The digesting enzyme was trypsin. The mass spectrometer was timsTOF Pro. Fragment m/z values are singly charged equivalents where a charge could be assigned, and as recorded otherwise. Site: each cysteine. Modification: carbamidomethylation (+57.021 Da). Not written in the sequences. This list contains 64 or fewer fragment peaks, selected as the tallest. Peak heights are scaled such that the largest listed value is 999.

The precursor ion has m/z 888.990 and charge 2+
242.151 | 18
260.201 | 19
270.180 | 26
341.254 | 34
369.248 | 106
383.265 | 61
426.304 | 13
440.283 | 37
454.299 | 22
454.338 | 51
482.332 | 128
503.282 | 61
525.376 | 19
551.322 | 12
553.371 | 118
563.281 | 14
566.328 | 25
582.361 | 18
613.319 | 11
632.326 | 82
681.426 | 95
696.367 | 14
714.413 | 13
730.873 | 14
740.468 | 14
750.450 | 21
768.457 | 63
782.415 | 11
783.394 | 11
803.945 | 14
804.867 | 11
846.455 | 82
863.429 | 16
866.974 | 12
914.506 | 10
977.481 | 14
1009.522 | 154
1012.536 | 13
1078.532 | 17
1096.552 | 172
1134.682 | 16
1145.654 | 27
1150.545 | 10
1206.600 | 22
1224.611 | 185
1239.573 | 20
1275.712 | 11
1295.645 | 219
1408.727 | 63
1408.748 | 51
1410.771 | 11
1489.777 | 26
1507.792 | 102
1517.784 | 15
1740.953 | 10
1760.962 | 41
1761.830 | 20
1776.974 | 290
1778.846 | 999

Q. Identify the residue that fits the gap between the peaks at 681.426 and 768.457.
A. It works out to 87.031, which fits serine (S) (residue mass 87.032).

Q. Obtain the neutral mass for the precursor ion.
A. 1775.965 Da, found by subtracting 1.00728 from the m/z and multiplying the difference by 2.

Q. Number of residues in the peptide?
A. Its length is 15 residues.

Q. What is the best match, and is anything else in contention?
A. GIVVLAQSYK(+86.04)ENEIK
Assignment confidence: fairly confident
Runners-up: none

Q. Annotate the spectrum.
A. y(2) (260.20), y(4) (503.28), y(5) (632.33), y(6) (846.46), y(7) (1009.52), y(8) (1096.55), y(9) (1224.61), y(10) (1295.65), y(11) (1408.73), y(12) (1507.79), y(13)²⁺ (803.95), b(3) (270.18), b(4) (369.25), b(5) (482.33), b(6) (553.37), b(7) (681.43), b(8) (768.46), b(10) (1145.65), b(13) (1517.78), y(8)-H2O (1078.53), y(9)-H2O (1206.60), y(12)-H2O (1489.78), b(8)-H2O (750.45), b(9)-NH3 (914.51), a(4) (341.25), a(5) (454.34), a(6) (525.38), a(8) (740.47), prec (1776.97), internal VVLA (383.27)

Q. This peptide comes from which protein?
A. Aldo-keto reductase family 1, member C19 (Akr1c19, G3X9Y6), residues 264 to 278.

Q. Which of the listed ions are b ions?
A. b3, b4, b5, b6, b7, b8, b10 and b13.